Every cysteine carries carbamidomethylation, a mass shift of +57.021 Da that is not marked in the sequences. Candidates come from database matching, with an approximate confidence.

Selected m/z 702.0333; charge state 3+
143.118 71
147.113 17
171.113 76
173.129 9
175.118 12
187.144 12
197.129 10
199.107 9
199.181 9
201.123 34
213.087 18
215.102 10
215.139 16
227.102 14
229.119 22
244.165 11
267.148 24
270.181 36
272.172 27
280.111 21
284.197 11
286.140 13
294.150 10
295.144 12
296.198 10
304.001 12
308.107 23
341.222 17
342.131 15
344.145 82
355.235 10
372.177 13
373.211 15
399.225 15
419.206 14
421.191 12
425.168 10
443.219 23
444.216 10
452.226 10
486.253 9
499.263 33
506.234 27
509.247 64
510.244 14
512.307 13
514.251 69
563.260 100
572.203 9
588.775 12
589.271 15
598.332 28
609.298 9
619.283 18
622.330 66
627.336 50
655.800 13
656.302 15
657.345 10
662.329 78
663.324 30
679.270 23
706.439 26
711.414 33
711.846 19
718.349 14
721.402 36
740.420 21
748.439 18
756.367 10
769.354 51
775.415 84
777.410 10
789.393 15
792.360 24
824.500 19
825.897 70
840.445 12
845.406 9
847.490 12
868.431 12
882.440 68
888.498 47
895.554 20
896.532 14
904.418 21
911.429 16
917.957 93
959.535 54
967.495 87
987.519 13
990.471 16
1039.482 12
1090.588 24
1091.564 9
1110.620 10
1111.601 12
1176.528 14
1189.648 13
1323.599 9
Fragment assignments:
mz,ion
147.113,y1
911.429,y8
1039.482,y9
1176.528,y10
588.775,y10^2
1323.599,y11
711.846,y12^2
769.354,y13^2
825.897,y14^2
882.440,y15^2
917.957,y16^2
967.495,y17^2
171.113,b2
270.181,b3
341.222,b4
143.118,a2
284.197,internal VAL
Match: AVVALIDVFHQYSGREGDK
Conf.: 99%
Modified residues: none
Error: +1.5 ppm
Backbone bonds with an ion: 11 of 18
Protein: Protein S100-B (S100B, P02638)
Protein positions: 7-25
Species: Bos taurus
Neutral mass: 2103.078 Da
Order taken from the database: A1-V2, Y12-D18

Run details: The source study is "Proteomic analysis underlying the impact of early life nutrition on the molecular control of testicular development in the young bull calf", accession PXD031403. Organism: Bos taurus. Experimental condition: material: testes parenchyma. The protease here was trypsin. MS/MS on Q Exactive, fragmentation by HCD.